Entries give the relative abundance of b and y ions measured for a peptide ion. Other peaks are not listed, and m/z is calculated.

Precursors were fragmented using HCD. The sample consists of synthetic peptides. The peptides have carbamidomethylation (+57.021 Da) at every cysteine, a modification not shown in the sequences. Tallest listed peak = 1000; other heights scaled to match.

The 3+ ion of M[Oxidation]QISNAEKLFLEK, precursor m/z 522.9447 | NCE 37
- 147.11 | 1000 = y1,
- 276.10 | 519 = b2,
- 276.16 | 667 = y2,
- 389.19 | 296 = b3,
- 389.24 | 657 = y3,
- 389.25 | 657 = y6 2+,
- 476.22 | 24 = b4,
- 489.29 | 231 = y8 2+,
- 536.31 | 884 = y4,
- 546.31 | 254 = y9 2+,
- 589.82 | 822 = y10 2+,
- 646.37 | 236 = y11 2+,
- 649.39 | 813 = y5,
- 661.30 | 74 = b6,
- 777.49 | 521 = y6,
- 906.53 | 282 = y7,
- 977.57 | 255 = y8,
- 1091.61 | 117 = y9,
- 1178.64 | 173 = y10

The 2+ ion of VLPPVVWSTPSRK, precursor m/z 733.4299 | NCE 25
- 147.11 | 7 = y1,
- 213.16 | 29 = b2,
- 310.21 | 5 = b3,
- 487.30 | 4 = y4,
- 578.83 | 9 = y10 2+,
- 605.40 | 7 = b6,
- 627.35 | 1000 = y11 2+,
- 675.38 | 7 = y6,
- 683.90 | 11 = y12 2+,
- 861.46 | 21 = y7,
- 960.53 | 8 = y8,
- 1156.65 | 31 = y10,
- 1253.70 | 43 = y11

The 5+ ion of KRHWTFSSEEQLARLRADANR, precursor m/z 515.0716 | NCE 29
- 175.12 | 83 = y1,
- 211.63 | 30 = b3 2+,
- 285.20 | 19 = b2,
- 304.67 | 81 = b4 2+,
- 355.20 | 153 = b5 2+,
- 360.20 | 70 = y3,
- 408.23 | 22 = y7 2+,
- 422.26 | 94 = b3,
- 428.58 | 65 = y11 3+,
- 428.73 | 99 = b6 2+,
- 471.60 | 107 = y12 3+,
- 472.25 | 54 = b7 2+,
- 514.61 | 130 = y13 3+,
- 534.27 | 38 = b13 3+,
- 543.62 | 278 = y14 3+,
- 546.26 | 15 = y5,
- 572.63 | 944 = y15 3+,
- 580.29 | 41 = b9 2+,
- 621.65 | 1000 = y16 3+,
- 644.81 | 42 = b10 2+,
- 655.34 | 474 = y17 3+,
- 709.39 | 25 = b5,
- 717.36 | 21 = y18 3+

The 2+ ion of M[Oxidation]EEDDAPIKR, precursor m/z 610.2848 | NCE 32
- 175.12 | 397 = y1,
- 277.09 | 518 = b2,
- 292.70 | 66 = y5 2+,
- 303.21 | 151 = y2,
- 350.21 | 54 = y6 2+,
- 406.13 | 316 = b3,
- 407.72 | 66 = y7 2+,
- 416.30 | 47 = y3,
- 472.25 | 196 = y8 2+,
- 513.35 | 795 = y4,
- 521.15 | 109 = b4,
- 536.77 | 92 = y9 2+,
- 584.39 | 977 = y5,
- 636.18 | 149 = b5,
- 699.41 | 515 = y6,
- 707.22 | 49 = b6,
- 814.44 | 789 = y7,
- 943.48 | 1000 = y8,
- 1072.53 | 222 = y9

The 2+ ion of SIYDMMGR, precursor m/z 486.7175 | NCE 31
- 175.12 | 34 = y1,
- 201.12 | 154 = b2,
- 232.14 | 34 = y2,
- 363.18 | 66 = y3,
- 364.19 | 11 = b3,
- 386.66 | 17 = y6 2+,
- 479.21 | 7 = b4,
- 494.22 | 335 = y4,
- 609.25 | 308 = y5,
- 610.25 | 50 = b5,
- 772.31 | 1000 = y6,
- 885.40 | 6 = y7

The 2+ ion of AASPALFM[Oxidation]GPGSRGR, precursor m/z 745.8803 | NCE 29
- 143.08 | 295 = b2,
- 175.12 | 792 = y1,
- 230.11 | 238 = b3,
- 232.14 | 644 = y2,
- 327.17 | 165 = b4,
- 398.20 | 462 = b5,
- 417.21 | 165 = y8 2+,
- 511.29 | 309 = b6,
- 629.35 | 232 = y6,
- 631.33 | 1000 = y12 2+,
- 658.36 | 708 = b7,
- 674.84 | 544 = y13 2+,
- 686.37 | 581 = y7,
- 710.36 | 231 = y14 2+,
- 833.40 | 185 = y8,
- 862.41 | 154 = b9,
- 980.47 | 196 = y9

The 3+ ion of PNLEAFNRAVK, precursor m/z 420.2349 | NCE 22
- 147.11 | 158 = y1,
- 212.10 | 253 = b2,
- 246.18 | 14 = y2,
- 294.18 | 10 = y5 2+,
- 317.22 | 13 = y3,
- 325.19 | 62 = b3,
- 367.72 | 40 = y6 2+,
- 403.24 | 188 = y7 2+,
- 454.23 | 50 = b4,
- 467.76 | 236 = y8 2+,
- 471.74 | 44 = b8 2+,
- 507.26 | 212 = b9 2+,
- 524.30 | 656 = y9 2+,
- 556.80 | 117 = b10 2+,
- 581.32 | 1000 = y10 2+,
- 734.43 | 39 = y6,
- 805.47 | 71 = y7,
- 934.51 | 48 = y8,
- 1013.52 | 11 = b9

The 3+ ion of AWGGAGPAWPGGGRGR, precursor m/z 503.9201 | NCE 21
- 258.12 | 180 = b2,
- 315.15 | 15 = b3,
- 328.68 | 12 = y7 2+,
- 372.17 | 12 = b4,
- 421.72 | 2 = y8 2+,
- 443.20 | 17 = b5,
- 457.24 | 1 = y9 2+,
- 500.23 | 9 = b6,
- 505.77 | 57 = y10 2+,
- 534.28 | 121 = y11 2+,
- 569.80 | 34 = y12 2+,
- 597.28 | 1 = b7,
- 598.31 | 92 = y13 2+,
- 626.82 | 1000 = y14 2+,
- 656.36 | 5 = y7,
- 719.86 | 8 = y15 2+,
- 854.39 | 1 = b9

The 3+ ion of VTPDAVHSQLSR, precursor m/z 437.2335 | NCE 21
- 175.12 | 3 = y1,
- 201.12 | 156 = b2,
- 262.15 | 3 = y2,
- 295.67 | 2 = y5 2+,
- 364.20 | 20 = y6 2+,
- 375.24 | 8 = y3,
- 404.20 | 38 = b8 2+,
- 413.73 | 7 = y7 2+,
- 449.25 | 46 = y8 2+,
- 503.29 | 8 = y4,
- 506.76 | 46 = y9 2+,
- 555.29 | 1000 = y10 2+,
- 590.33 | 37 = y5,
- 605.81 | 61 = y11 2+,
- 727.38 | 52 = y6,
- 826.45 | 9 = y7,
- 897.49 | 7 = y8

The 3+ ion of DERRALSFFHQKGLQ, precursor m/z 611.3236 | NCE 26
- 147.08 | 1000 = y1,
- 245.08 | 43 = b2,
- 260.16 | 159 = y2,
- 317.18 | 46 = y3,
- 371.20 | 27 = b6 2+,
- 445.28 | 132 = y4,
- 488.25 | 43 = b8 2+,
- 561.79 | 119 = b9 2+,
- 630.32 | 416 = b10 2+,
- 694.35 | 288 = b11 2+,
- 710.39 | 110 = y6,
- 758.39 | 403 = b12 2+,
- 786.91 | 222 = b13 2+,
- 843.45 | 468 = b14 2+

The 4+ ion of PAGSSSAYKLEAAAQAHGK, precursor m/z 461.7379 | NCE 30
- 147.11 | 226 = y1,
- 169.10 | 473 = b2,
- 204.13 | 362 = y2,
- 206.62 | 41 = y4 2+,
- 226.12 | 191 = b3,
- 270.65 | 127 = y5 2+,
- 306.17 | 255 = y6 2+,
- 313.15 | 146 = b4,
- 341.19 | 627 = y3,
- 341.69 | 232 = y7 2+,
- 377.20 | 283 = y8 2+,
- 400.18 | 113 = b5,
- 412.23 | 1000 = y4,
- 429.57 | 75 = y12 3+,
- 441.73 | 131 = y9 2+,
- 481.75 | 210 = b10 2+,
- 482.26 | 115 = y14 3+,
- 487.21 | 136 = b6,
- 498.27 | 250 = y10 2+,
- 511.27 | 87 = y15 3+,
- 540.29 | 705 = y5,
- 546.27 | 524 = b11 2+,
- 558.25 | 274 = b7,
- 559.28 | 248 = y17 3+,
- 562.31 | 397 = y11 2+,
- 581.79 | 583 = b12 2+,
- 582.96 | 113 = y18 3+,
- 611.33 | 890 = y6,
- 617.31 | 459 = b13 2+,
- 643.85 | 322 = y12 2+,
- 652.83 | 109 = b14 2+,
- 679.36 | 234 = y13 2+,
- 682.36 | 393 = y7,
- 721.32 | 404 = b8,
- 722.88 | 328 = y14 2+,
- 753.40 | 394 = y8,
- 766.40 | 273 = y15 2+,
- 809.91 | 197 = y16 2+,
- 838.42 | 181 = y17 2+,
- 849.41 | 117 = b9,
- 849.42 | 117 = b18 2+,
- 882.44 | 238 = y9,
- 995.53 | 230 = y10

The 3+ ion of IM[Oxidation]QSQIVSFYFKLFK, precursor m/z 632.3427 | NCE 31
- 147.11 | 504 = y1,
- 261.13 | 306 = b2,
- 294.18 | 185 = y2,
- 389.19 | 190 = b3,
- 407.27 | 232 = y3,
- 423.25 | 78 = y6 2+,
- 496.78 | 215 = y7 2+,
- 535.36 | 168 = y4,
- 540.30 | 302 = y8 2+,
- 604.28 | 646 = b5,
- 682.43 | 322 = y5,
- 717.36 | 441 = b6,
- 753.92 | 133 = y12 2+,
- 817.95 | 196 = y13 2+,
- 845.49 | 472 = y6,
- 891.47 | 272 = y14 2+,
- 992.56 | 251 = y7,
- 1079.59 | 1000 = y8,
- 1178.66 | 334 = y9,
- 1291.74 | 112 = y10